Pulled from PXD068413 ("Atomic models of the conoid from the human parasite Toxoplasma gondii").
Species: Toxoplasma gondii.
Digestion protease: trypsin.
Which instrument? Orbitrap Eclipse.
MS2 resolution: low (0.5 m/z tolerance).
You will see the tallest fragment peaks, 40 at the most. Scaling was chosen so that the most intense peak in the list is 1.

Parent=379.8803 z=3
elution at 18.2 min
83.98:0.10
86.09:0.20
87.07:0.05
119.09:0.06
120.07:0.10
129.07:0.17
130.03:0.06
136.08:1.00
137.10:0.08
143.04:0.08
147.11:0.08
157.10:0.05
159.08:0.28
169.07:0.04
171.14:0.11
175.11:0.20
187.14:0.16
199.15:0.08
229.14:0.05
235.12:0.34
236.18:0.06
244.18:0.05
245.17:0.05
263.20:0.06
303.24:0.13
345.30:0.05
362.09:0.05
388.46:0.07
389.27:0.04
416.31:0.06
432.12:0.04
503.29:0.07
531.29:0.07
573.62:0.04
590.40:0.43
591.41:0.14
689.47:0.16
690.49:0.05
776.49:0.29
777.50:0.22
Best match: YVVSVSAEKR
Chance of being right: 0.99
Other possibilities: n/a
Modifications: none
Elemental formula: C50H84N14O16
Monoisotopic mass: 1136.6190 Da
Error: +0.1 ppm
Matched intensity: 54%
Cleavages seen: 7 of 9
Source protein: Uncharacterized protein (TGME49_278720, S8G199)
Residues: 256-265
Organism: Toxoplasma gondii
Neutral mass: 1136.619 Da
Fragment assignments: immonium Y (136.08), y1-H2O (157.10), y1 (175.11), a2 (235.12), b2 (263.20), y2 (303.24), y4 (503.29), y5 (590.40), y5+i (591.41), y6 (689.47), y6+i (690.49), y7 (776.49)